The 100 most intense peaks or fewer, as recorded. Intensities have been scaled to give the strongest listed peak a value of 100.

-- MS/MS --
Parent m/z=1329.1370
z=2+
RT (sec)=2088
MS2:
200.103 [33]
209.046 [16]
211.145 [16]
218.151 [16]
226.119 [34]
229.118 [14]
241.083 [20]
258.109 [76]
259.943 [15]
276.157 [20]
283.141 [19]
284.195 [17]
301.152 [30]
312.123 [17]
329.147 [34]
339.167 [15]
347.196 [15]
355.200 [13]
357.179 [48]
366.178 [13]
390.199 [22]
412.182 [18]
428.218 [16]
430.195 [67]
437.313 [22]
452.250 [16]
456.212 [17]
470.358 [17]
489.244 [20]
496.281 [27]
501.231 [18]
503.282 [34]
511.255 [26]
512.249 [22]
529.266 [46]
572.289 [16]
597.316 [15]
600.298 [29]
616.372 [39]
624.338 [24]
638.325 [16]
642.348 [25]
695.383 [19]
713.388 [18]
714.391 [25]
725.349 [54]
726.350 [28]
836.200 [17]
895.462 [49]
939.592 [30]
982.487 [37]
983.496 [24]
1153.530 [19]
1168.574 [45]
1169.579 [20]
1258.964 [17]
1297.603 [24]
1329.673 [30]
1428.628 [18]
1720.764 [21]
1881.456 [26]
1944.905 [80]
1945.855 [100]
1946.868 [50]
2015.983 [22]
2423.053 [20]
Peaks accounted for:
y2: 218.15
b3-H2O: 283.14
b3: 301.15
AQE internal: 329.15
QEV-H2O internal: 339.17
y3: 347.20
QEV internal: 357.18
b4-H2O: 412.18
AQEV internal: 428.22
b4: 430.20
b5-H2O: 511.26
b5: 529.27
b6-H2O: 624.34
y5: 638.33
b6: 642.35
b7-H2O: 695.38
b7: 713.39
y6: 725.35
y6 iso1: 726.35
y8: 895.46
y9: 982.49
y9 iso1: 983.50
y10: 1168.57
y10 iso1: 1169.58
y11: 1297.60
y17: 1944.91
Shortlist:
  TAQEVLAPQGYAMEWSGISYQEAK, probability 99%
Molecular formula: C118H177N29O39S | Cleavages seen: 13 of 23 | Order not shown by the fragments: T1-Q3, P8-M13, G17-I18, Y20-Q21, A23-K24

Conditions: Species: Nitrospira moscoviensis. Sample details: strain: M-1; genome: NZ_CP011801.1; material: cells; medium: NOB mineral salts medium with nitrite; setting: membrane bioreactor, steady state; extract: membrane protein fraction (DDM solubilised). Enzyme used for proteolysis: trypsin. Instrument: Q Exactive.